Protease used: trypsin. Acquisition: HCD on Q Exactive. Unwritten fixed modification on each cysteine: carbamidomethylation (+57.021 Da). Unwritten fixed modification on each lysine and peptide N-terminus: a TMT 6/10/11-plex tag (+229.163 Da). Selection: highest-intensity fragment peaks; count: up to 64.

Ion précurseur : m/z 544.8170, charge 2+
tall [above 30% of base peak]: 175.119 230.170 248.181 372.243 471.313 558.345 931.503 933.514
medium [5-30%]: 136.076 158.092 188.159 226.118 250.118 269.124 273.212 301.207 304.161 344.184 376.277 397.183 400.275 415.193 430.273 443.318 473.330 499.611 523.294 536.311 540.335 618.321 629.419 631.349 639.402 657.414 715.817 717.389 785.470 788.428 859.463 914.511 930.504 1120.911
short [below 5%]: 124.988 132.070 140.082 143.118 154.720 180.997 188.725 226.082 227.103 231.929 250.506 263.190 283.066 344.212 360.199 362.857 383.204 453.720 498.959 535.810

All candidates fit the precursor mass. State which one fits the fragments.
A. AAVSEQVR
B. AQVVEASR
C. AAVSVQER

Selected: C, AAVSVQER.

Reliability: high, 99%
Explained peaks: y1-NH3 158.092 | y1 175.119 | cleaved tag 230.170 | a1 273.212 | b1 301.207 | y2 304.161 | b2 372.243 | y3-NH3 415.193 | a3 443.318 | b3 471.313 | precursor-H2O^2+ 535.810 | b4-H2O 540.335 | b4 558.345 | y5 618.321 | a5 629.419 | b5-H2O 639.402 | b5 657.414 | y6 717.389 | b6 785.470 | y7 788.428 | b7 914.511